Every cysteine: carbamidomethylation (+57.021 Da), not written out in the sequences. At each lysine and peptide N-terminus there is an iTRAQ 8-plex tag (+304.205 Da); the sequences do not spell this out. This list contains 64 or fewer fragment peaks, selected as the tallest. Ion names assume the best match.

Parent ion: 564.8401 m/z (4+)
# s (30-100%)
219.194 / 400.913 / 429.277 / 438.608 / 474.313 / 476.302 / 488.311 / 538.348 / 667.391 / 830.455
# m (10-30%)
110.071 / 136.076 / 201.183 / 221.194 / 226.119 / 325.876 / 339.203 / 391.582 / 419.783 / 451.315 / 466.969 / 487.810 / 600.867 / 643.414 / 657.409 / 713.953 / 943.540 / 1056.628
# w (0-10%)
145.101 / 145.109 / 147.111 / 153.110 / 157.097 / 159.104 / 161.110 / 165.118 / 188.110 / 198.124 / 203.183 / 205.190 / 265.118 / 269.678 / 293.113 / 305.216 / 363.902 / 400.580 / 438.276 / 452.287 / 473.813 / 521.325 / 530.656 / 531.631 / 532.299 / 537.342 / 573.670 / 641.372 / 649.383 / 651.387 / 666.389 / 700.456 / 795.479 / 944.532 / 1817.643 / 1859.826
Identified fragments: 110.07 is immonium H, 136.08 is immonium Y, 198.12 is int PQ-CO, 226.12 is int PQ, 265.12 is int YE-CO, 269.68 is y2++, 293.11 is int YE, 305.22 is cleaved tag, 325.88 is b3+++, 339.20 is int PQL, 400.91 is b5+++, 419.78 is b2++, 438.61 is b6+++, 451.32 is y1, 452.29 is int PQLL, 476.30 is b7+++, 488.31 is b3++, 521.33 is y2-NH3, 530.66 is b8+++, 538.35 is y2, 573.67 is b9+++, 600.87 is b5++, 641.37 is y8++, 649.38 is y3-H2O, 657.41 is b6++, 667.39 is y3, 713.95 is b7++, 795.48 is b8++, 830.46 is y4, 943.54 is y5, 944.53 is y5 isotope, 1056.63 is y6
Top candidate: TKHPQLLYESK 0.99
PTMs: only the fixed ones | Chemical formula: C82[13C]21H170N25[15N]3O27 | Calculated mass: 2255.3406 Da | Matched intensity: 68% | Bonds covered: 8 of 10 | Neutral mass: 2255.331 Da

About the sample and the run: Species of origin: Phaeodactylum tricornutum. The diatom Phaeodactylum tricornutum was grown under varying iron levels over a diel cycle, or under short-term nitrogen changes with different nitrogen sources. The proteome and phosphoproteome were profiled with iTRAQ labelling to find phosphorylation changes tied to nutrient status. Conditions of this sample: material: cells; fraction: fraction 1. The measurements were made on LTQ Orbitrap Velos.